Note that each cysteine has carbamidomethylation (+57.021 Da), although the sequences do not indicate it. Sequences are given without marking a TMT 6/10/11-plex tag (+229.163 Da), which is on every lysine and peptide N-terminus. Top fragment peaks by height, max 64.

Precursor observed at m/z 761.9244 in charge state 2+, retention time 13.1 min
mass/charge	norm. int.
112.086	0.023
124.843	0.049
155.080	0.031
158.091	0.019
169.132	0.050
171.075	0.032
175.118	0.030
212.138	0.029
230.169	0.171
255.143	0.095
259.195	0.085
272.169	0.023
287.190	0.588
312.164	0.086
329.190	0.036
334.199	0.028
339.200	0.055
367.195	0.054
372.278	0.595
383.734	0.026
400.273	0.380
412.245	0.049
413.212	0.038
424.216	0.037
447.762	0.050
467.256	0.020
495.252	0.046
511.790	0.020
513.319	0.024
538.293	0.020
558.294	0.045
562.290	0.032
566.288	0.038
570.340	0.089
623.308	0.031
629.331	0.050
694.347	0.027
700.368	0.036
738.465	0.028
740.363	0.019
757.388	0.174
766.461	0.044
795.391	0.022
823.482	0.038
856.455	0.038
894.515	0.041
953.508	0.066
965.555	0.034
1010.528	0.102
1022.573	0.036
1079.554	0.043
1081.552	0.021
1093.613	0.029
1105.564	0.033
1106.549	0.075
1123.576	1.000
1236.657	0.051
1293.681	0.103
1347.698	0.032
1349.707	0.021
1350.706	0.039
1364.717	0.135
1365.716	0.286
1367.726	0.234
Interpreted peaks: y1 = 175.118, y2 = 272.169, y3 = 329.190, y6 = 558.294, y7 = 629.331, y8 = 700.368, y9 = 757.388, y10 = 856.455, y11 = 953.508, y12 = 1010.528, y13 = 1123.576, y13++ = 562.290, y14 = 1236.657, b1 = 287.190, b2 = 400.273, b3 = 513.319, b4 = 570.340, b6 = 766.461, b7 = 823.482, b8 = 894.515, b9 = 965.555, b10 = 1022.573, b11 = 1093.613, y1-NH3 = 158.091, y2-NH3 = 255.143, y3-NH3 = 312.164, y4-NH3 = 413.212, y9-NH3 = 740.363, y13-H2O = 1105.564, y13-NH3 = 1106.549, a1 = 259.195, a2 = 372.278, a6 = 738.465, internal GP = 155.080, internal P[Oxidation]G = 171.075, internal P[Oxidation]GPV = 367.195, internal P[Oxidation]GPVG = 424.216, internal P[Oxidation]GPVGA = 495.252, imm(R-NH3) = 112.086, whole tag = 230.169
Peptide call: GIP[Oxidation]GPVGAAGATGPR (prob. 0.90)
PTMs: oxidation on P3 | Elemental formula: C63[13C]4H112N19[15N]O20 | Calculated mass: 1521.8466 Da | Mass error: -8.1 ppm | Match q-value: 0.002 | Observed mass: 1521.834 Da

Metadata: Proteolysis was carried out with trypsin. The fragments were produced by HCD.